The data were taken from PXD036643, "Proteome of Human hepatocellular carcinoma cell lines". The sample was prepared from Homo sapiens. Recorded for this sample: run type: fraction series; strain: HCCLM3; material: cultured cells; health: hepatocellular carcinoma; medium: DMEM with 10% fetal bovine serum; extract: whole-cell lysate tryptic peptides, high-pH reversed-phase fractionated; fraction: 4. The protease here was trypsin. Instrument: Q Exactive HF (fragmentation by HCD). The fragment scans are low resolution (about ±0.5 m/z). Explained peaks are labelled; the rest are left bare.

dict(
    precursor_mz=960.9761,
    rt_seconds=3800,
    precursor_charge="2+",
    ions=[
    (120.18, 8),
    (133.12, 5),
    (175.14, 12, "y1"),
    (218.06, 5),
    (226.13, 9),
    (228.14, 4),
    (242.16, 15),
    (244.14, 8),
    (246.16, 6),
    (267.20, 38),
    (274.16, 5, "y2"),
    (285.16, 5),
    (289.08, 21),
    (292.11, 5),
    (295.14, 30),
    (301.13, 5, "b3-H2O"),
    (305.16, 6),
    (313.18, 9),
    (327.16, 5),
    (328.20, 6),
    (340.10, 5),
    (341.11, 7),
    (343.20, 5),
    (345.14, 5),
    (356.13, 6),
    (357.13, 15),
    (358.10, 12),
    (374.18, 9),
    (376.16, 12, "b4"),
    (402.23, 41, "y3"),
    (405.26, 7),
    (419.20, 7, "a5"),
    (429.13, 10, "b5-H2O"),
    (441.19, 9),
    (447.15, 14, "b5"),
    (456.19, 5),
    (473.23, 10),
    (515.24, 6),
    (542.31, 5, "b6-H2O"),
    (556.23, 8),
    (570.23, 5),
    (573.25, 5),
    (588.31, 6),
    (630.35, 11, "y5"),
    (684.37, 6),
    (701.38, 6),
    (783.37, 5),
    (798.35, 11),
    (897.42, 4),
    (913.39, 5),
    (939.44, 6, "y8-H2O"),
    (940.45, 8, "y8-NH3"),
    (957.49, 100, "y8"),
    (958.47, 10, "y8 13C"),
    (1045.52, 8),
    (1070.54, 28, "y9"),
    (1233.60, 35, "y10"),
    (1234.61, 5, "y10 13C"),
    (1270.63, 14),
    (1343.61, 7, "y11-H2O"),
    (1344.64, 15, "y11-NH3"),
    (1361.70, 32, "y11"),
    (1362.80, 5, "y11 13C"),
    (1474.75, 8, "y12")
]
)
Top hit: ASC[+57.0215]GAIQYIPTELDQVR, probability 0.99
Mods: carbamidomethylation on C3 | Molecular formula: C82H133N23O28S | Error: -1.8 ppm | Matched intensity: 51% | Cleavages seen: 10 of 16 | Protein: Eukaryotic translation initiation factor 3 subunit M (EIF3M, Q7L2H7) | Residues: 132-148 | Measured neutral mass: 1919.938 Da | Residues whose order the peaks leave open: A1-G4, P10-E12, L13-D14